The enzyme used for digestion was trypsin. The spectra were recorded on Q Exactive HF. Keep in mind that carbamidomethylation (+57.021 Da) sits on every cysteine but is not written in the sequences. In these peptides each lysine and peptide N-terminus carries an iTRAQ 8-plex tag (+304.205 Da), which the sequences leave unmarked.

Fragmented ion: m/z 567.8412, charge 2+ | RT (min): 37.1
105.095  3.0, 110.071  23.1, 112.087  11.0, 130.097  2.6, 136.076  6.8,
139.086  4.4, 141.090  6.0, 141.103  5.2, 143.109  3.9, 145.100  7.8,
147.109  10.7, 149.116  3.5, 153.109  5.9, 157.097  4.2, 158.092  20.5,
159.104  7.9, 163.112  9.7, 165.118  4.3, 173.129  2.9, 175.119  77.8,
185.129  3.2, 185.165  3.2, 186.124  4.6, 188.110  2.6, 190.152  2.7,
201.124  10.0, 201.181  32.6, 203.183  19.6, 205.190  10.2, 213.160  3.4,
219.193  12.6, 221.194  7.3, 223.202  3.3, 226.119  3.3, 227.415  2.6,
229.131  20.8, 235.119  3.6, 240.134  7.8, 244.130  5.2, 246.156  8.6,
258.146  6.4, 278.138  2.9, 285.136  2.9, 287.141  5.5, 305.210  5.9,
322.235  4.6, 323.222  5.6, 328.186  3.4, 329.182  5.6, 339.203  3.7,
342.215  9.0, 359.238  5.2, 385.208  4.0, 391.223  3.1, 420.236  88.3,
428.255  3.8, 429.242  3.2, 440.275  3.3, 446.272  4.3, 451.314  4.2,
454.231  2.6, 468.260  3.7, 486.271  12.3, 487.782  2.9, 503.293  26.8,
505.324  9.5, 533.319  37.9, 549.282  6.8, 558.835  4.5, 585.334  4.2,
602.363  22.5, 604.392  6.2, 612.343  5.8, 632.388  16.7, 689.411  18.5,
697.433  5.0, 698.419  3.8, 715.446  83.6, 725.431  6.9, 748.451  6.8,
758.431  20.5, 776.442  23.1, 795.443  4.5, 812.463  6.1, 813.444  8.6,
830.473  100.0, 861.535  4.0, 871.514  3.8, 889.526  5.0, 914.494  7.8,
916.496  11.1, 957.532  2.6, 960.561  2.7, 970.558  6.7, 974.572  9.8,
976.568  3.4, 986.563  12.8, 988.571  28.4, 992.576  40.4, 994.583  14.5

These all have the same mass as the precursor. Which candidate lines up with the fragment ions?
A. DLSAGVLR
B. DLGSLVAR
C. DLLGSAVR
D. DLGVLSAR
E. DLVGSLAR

(E)
Matches among the b and y ions: 6 for A, 8 for B, 6 for C, 10 for D and 14 for E.

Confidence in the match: 0.99
Fragment assignments:
175.119  y1
246.156  y2
359.238  y3
446.272  y4
503.293  y5
602.363  y6
715.446  y7
420.236  b1
533.319  b2
632.388  b3
689.411  b4
776.442  b5
889.526  b6
960.561  b7
158.092  y1-NH3
229.131  y2-NH3
342.215  y3-NH3
428.255  y4-H2O
429.242  y4-NH3
486.271  y5-NH3
585.334  y6-NH3
697.433  y7-H2O
698.419  y7-NH3
758.431  b5-H2O
871.514  b6-H2O
505.324  a2
604.392  a3
748.451  a5
861.535  a6
558.835  precursor-H2O(2+)
157.097  int. VG
173.129  int. SL-CO
185.129  int. LA
185.165  int. LV-CO
201.124  int. SL
213.160  int. LV
226.119  int. VGS-H2O
240.134  int. GSL-H2O
244.130  int. VGS
258.146  int. GSL
329.182  int. GSLA
112.087  imm(R-NH3)
305.210  whole tag